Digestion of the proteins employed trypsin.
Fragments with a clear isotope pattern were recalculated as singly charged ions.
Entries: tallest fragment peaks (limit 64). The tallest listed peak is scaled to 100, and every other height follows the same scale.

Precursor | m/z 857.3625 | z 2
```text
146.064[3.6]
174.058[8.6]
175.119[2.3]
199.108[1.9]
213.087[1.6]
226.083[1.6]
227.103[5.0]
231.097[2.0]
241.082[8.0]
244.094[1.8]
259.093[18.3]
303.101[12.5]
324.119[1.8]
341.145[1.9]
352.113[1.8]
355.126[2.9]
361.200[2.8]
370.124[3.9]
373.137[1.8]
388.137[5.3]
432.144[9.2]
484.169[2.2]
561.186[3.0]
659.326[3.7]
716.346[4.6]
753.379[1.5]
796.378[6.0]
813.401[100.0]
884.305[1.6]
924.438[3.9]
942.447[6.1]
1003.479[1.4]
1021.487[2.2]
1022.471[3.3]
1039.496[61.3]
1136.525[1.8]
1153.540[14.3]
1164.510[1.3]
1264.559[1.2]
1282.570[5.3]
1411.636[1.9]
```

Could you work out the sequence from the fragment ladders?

The precursor's neutral mass is 1712.710 Da, given m/z 857.3625 and charge 2+.

y ladder as read from the C-terminus, with water plus a proton (19.018) as the base:
y1 175.119: +156.101 = R
y2 361.200: +186.081 = W
y(n) 659.326: +298.126 = a gap, left open
y(n) 716.346: +57.020 = G
y(n) 813.401: +97.055 = P
y(n) 942.447: +129.046 = E
y(n) 1039.496: +97.049 = P
y(n) 1153.540: +114.044 = N
y(n) 1411.636: +258.096 = possibly E + E
End of the y ladder to MH+: 302.08 = a gap, left open

b ladder (N-terminus first), start = proton (1.007):
b1 174.058: +173.051 = M with the terminal +42.01
b2 303.101: +129.043 = E
b3 432.144: +129.043 = E
b4 561.186: +129.042 = E

Combined: [+42.0106]-MEEENPEPG{298.126}WR. These steps give only the mass of each gap.

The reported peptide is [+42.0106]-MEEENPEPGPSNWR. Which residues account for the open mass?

PSN accounts for the 298.126 gap (calc. 298.128).
Its calculated mass is 1712.710 Da, and the precursor gives 1712.710.

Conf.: 99%
Peak annotations: a1 (146.064), b1 (174.058), y1 (175.119), int. PE-CO (199.108), int. EN-H2O (226.083), int. PE (227.103), int. EE-CO (231.097), int. EE-H2O (241.082), int. EN (244.094), int. EE (259.093), b2 (303.101), int. ENP (341.145), int. EEN-H2O (355.126), y2 (361.200), int. EEE-H2O (370.124), int. EEN (373.137), int. EEE (388.137), b3 (432.144), b4 (561.186), y5 (659.326), y6 (716.346), y7-NH3 (796.378), y7 (813.401), b7-NH3 (884.305), y8-H2O (924.438), y8 (942.447), y9-H2O (1021.487), y9-NH3 (1022.471), y9 (1039.496), y10 (1153.540), y12 (1411.636)